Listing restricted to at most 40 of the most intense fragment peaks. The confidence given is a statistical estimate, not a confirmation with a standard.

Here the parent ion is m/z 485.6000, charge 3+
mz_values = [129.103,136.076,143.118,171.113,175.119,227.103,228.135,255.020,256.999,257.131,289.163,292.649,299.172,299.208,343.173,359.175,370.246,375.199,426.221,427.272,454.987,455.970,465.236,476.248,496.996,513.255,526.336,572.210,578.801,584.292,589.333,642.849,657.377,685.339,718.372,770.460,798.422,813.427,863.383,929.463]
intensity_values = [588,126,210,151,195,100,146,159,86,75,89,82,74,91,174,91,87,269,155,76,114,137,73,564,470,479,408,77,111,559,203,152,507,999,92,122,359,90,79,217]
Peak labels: y1 +R (175.119) | y2 +N (289.163) | y3 +H (426.221) | y4 +S (513.255) | y4++ (257.131) | y5 +A (584.292) | y5++ (292.649) | y6 +T (685.339) | y6++ (343.173) | y7 +I (798.422) | y8 +M (929.463) | y8++ (465.236) | y11++ +AGV (578.801) | b3 +KAV (299.208) | b4 +A (370.246) | b5 +G (427.272) | b6 +V (526.336) | b7 +M (657.377) | b8 +I (770.460) | internal AV-CO (143.118) | internal AV (171.113) | internal VAG (228.135) | internal AVAG (299.172) | internal AGVM (359.175)
Best candidate: KAVAGVMITASHNR 90%
Formula: C61H107N21O18S; Share of listed intensity explained: 63%; From protein: Glucose 1,6-bisphosphate synthase (PGM2L1, Q6PCE3); Location: 165-178; Taxon: Homo sapiens; Precursor neutral mass: 1453.778 Da; Order not fixed by the main ion series: K1-V3

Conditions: Source organism: Homo sapiens. Fragmentation was carried out by HCD.